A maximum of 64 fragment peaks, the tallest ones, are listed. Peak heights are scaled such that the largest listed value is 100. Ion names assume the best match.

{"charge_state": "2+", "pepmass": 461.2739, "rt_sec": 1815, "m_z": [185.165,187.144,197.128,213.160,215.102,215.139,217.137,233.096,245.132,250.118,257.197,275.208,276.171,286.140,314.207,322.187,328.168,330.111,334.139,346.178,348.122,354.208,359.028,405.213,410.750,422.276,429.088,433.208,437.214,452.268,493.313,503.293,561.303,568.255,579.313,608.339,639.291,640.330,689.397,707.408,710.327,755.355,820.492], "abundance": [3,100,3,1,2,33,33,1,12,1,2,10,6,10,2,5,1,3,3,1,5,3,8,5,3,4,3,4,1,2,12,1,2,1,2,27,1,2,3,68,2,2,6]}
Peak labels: 275.208 y2 | 422.276 y3 | 493.313 y4 | 608.339 y5 | 707.408 y6 | 354.208 y6^2 | 820.492 y7 | 410.750 y7^2 | 215.139 b2 | 314.207 b3 | 257.197 y2-H2O | 689.397 y6-H2O | 197.128 b2-H2O | 187.144 a2 | 452.268 parent-H2O^2 | 185.165 LV-CO internal | 213.160 LV internal | 215.102 VD internal | 276.171 FK internal | 286.140 VDA internal | 334.139 DAF internal | 433.208 VDAF internal
Proposed peptide: TLVDAFKK, 99%
Modifications: none | Elemental formula: C43H72N10O12 | Theoretical neutral mass: 920.5331 Da | Error: +0.1 ppm | Intensity explained: 77% | Bond coverage: 6 of 7 | Protein match: Mmc1 C-terminal domain-containing protein (CTHT_0065250, G0SG69) | Stretches of unproven order: none
Probably mixed in: NPAAMDFR/2 at m/z 461.22, with 322.187 y2 | 437.214 y3 | 568.255 y4 | 639.291 y5 | 710.327 y6

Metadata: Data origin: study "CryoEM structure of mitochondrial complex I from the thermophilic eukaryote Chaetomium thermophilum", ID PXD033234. Species sampled: Thermochaetoides thermophila. Recorded for this sample: material: purified mitochondrial complex I. The proteins had been digested by trypsin. Instrument and fragmentation method: Orbitrap Fusion Lumos, HCD.